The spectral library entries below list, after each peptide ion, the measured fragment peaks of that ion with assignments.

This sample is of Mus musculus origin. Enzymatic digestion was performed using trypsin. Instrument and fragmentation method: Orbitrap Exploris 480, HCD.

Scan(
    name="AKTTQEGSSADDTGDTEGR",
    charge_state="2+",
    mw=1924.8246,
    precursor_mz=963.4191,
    mz=[1267.500,1396.549,735.323,129.102,462.229,850.351,200.139,1123.456,954.410,1210.483,1625.650,965.379,1036.424,232.139,1726.725,1524.597,927.896,1507.581,301.184,659.339,1378.528,634.281,1191.508,1727.684,945.410,530.292,227.807,1525.582,402.235,641.323,1076.486,495.254,716.353,1464.609,855.358,1192.479,239.150,140.837,477.242,230.113],
    int=[999,697,683,628,594,426,417,415,378,290,272,262,261,245,198,184,180,178,176,170,161,155,155,149,118,106,104,100,98,95,92,85,75,71,71,70,69,68,66,66],
    label=["y13+","y14+","y7+","","y4+","y8+","b2+","y11+","p-H2O++","y12+","y16+","y9+","y10+","y2+","y17+","y15+","y18++","y15-NH3+","b3+","b6+","y14-H2O+","y6+","b12+","","","b5+","","","b4+","b6-H2O+","b11+","","b7+","b15+","","y12-H2O+","","","","internal-TQ"]
)
Probability: 0.99

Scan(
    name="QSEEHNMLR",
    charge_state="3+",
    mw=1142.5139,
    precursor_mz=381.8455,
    mz=[110.071,432.219,129.102,175.119,120.081,533.286,303.176,561.299,130.086,335.675,147.113,126.055,531.273,288.204,414.210,419.243,171.077,173.092,614.313,311.163,249.099,158.093,267.109,305.158,227.797,516.260,468.246,283.123,266.126,395.167,597.291,252.619,456.175,670.343,286.151,625.287,221.103,485.275,455.714,423.697],
    int=[999,350,325,308,262,253,180,132,130,126,118,115,111,110,109,104,91,89,87,86,85,81,76,70,70,70,69,68,62,62,59,59,57,57,57,55,54,52,52,51],
    label=["Imm-H","","","y1+","","y4+","","","","y5++","","","","y2+","","y3+","","","","","internal-EH-H2O","y1-NH3+","internal-EH","","","y4-NH3+","","","","","","","b4-H2O+","y5+","","","","","y7-H2O++",""]
)
Probability: 0.99

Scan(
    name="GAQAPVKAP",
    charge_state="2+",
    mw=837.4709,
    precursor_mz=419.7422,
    mz=[129.102,116.071,530.304,396.260,257.125,129.066,175.119,325.224,513.278,327.202,402.246,256.165,189.087,467.297,628.328,315.202,169.133,147.113,187.108,511.322,244.165,110.071,378.252,197.129,515.244,257.160,120.081,557.330,200.103,217.081,158.092,146.092,200.139,449.287,629.367,621.319,328.160,226.119,240.098,615.354],
    int=[999,741,708,706,577,533,469,415,327,272,267,264,257,253,243,225,215,200,186,182,178,177,171,170,156,148,148,147,140,139,135,134,133,128,127,127,117,116,114,113],
    label=["","y1+","","y4-H2O+","b3+","b2+","","internal-PVK","","","","y5++","","","","y3+","","","y2+","y5+","","","","","","","","","","","","","","","","","b4+","","b3-NH3+",""]
)
Probability: 0.99